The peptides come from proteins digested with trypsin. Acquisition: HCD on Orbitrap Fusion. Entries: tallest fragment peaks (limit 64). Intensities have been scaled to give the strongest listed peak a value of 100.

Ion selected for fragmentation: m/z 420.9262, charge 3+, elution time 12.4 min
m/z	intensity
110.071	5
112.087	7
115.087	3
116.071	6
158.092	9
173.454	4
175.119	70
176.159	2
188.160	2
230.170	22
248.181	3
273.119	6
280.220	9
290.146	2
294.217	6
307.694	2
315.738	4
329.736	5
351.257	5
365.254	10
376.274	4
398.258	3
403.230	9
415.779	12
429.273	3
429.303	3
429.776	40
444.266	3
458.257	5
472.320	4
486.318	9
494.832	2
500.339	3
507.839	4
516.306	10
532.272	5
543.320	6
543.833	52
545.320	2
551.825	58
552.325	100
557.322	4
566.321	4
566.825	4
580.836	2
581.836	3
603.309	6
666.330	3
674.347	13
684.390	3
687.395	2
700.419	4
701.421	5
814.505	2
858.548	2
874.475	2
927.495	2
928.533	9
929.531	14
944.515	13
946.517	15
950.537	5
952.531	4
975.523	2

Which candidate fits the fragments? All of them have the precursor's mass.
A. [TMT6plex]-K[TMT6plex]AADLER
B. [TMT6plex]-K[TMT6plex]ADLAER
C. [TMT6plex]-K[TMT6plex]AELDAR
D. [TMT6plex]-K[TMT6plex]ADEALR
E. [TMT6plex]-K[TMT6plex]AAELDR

Option E. Totals of matched b and y ions: 8 for A, 6 for B, 6 for C, 6 for D and 13 for E.

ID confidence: almost certain, 99%
Fragment assignments:
  112.087 R-NH3 immonium
  158.092 y1-NH3
  175.119 y1
  230.170 tag ion
  273.119 y2-NH3
  290.146 y2
  294.217 b1²⁺
  329.736 b2²⁺
  365.254 b3²⁺
  403.230 y3
  429.776 b4²⁺
  486.318 b5²⁺
  532.272 y4
  543.833 b6²⁺
  603.309 y5
  674.347 y6
  858.548 b4